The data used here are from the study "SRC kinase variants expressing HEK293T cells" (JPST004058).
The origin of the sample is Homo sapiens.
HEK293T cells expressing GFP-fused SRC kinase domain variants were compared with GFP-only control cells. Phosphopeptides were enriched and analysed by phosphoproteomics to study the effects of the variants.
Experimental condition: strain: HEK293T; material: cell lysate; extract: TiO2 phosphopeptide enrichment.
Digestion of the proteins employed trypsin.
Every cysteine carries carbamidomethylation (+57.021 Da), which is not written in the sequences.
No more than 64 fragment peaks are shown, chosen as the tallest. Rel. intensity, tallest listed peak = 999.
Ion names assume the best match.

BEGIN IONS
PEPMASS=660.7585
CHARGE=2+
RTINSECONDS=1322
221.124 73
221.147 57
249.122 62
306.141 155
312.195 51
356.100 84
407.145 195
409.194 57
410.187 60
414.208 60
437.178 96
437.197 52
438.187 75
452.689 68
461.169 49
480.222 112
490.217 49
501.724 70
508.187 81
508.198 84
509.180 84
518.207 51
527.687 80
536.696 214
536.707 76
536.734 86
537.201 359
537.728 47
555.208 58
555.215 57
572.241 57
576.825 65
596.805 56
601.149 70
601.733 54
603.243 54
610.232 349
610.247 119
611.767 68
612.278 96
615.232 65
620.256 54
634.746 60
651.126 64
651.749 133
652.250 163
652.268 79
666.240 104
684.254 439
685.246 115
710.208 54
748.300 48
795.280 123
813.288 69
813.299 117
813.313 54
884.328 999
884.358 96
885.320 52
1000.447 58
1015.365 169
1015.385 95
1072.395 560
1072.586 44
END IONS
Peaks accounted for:
* 249.122 = b(2)+
* 306.141 = b(3)+
* 407.145 = y(5)++
* 437.178 = b(4)+
* 461.169 = int. MAEE
* 490.217 = b(5)-H2O+
* 508.187 = y(7)++
* 527.687 = y(8)-H2O++
* 536.696 = y(8)++
* 555.208 = y(3)+
* 610.232 = y(9)++
* 611.767 = parent-H3PO4++
* 651.749 = parent-H2O++
* 652.250 = parent-NH3++
* 666.240 = y(4)-H2O+
* 684.254 = y(4)+
* 748.300 = b(7)-H2O+
* 795.280 = y(5)-H2O+
* 813.288 = y(5)+
* 884.328 = y(6)+
* 1015.365 = y(7)+
* 1072.395 = y(8)+
Rank 1: TFGMAEEY[Phospho]HR
Confidence: very high
Modifications: phosphorylation on Y8 | Chemical formula: C54H78N15O20PS | Backbone bonds with an ion: 7 of 9 | Taxon: Homo sapiens | Neutral mass: 1319.502 Da | Residues whose order the peaks leave open: Y8-R10